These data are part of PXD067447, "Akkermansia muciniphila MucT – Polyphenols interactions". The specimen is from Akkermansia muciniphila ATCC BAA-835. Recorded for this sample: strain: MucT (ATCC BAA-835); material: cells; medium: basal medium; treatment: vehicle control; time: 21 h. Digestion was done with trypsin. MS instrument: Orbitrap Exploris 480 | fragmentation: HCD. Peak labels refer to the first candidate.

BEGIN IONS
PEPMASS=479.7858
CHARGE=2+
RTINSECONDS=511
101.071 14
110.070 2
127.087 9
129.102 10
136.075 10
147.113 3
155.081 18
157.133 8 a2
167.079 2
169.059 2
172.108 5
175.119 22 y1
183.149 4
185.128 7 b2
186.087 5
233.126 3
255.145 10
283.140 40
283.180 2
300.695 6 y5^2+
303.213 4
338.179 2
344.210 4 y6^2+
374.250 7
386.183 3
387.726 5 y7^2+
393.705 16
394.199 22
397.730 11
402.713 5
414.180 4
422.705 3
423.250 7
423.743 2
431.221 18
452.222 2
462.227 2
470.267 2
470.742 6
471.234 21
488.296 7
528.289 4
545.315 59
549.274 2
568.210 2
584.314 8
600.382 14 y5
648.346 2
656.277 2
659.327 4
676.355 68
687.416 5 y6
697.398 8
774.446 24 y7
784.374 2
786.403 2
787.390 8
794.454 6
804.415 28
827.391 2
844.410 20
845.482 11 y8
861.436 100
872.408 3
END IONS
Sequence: IASSPSKLR, 0.98
Modifications: none
Calculated monoisotopic mass: 957.5607 Da
Mass error: -3.8 ppm
Cleavages seen: 5 of 8
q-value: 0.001
Protein: Transglutaminase-like domain-containing protein (Amuc_0769, B2UQ69)
Species: Akkermansia muciniphila